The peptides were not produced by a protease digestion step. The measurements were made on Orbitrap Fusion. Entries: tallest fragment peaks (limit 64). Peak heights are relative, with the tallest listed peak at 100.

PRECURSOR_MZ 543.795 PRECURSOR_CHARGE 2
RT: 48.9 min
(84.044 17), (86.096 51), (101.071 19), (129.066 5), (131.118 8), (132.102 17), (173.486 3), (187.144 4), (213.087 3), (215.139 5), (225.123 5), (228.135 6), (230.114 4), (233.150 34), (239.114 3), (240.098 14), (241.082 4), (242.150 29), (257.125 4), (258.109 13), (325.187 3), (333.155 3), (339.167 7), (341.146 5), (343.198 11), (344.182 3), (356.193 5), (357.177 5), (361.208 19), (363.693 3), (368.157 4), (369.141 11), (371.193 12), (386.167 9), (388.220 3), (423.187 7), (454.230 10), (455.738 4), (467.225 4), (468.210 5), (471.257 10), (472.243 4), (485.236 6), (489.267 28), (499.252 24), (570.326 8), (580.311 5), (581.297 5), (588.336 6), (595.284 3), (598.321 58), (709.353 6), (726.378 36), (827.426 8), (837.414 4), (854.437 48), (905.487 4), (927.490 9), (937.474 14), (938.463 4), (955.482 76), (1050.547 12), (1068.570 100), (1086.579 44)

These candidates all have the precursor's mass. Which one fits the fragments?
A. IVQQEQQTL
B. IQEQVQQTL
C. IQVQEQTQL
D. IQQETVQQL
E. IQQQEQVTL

Which one? B, IQEQVQQTL.

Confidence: 0.99
Peak labels:
- 84.04: Imm-E-H2O
- 86.10: Imm-L/I
- 101.07: Imm-Q
- 132.10: y1
- 215.14: y2-H2O
- 225.12: b2-NH3
- 228.14: internal QV
- 230.11: internal QT
- 233.15: y2
- 240.10: internal QE-H2O
- 242.15: b2
- 257.13: internal QQ
- 258.11: internal QE
- 339.17: internal EQV-H2O
- 343.20: a3
- 344.18: y3-NH3
- 356.19: internal QVQ
- 357.18: internal EQV
- 361.21: y3
- 368.16: internal QEQ-H2O
- 371.19: b3
- 386.17: internal QEQ
- 471.26: y4-H2O
- 472.24: y4-NH3
- 485.24: internal QEQV
- 489.27: y4
- 499.25: b4
- 570.33: y5-H2O
- 580.31: b5-H2O
- 581.30: b5-NH3
- 588.34: y5
- 598.32: b5
- 709.35: b6-NH3
- 726.38: b6
- 827.43: y7-H2O
- 837.41: b7-NH3
- 854.44: b7
- 927.49: a8
- 937.47: b8-H2O
- 938.46: b8-NH3
- 955.48: b8
- 1086.58: precursor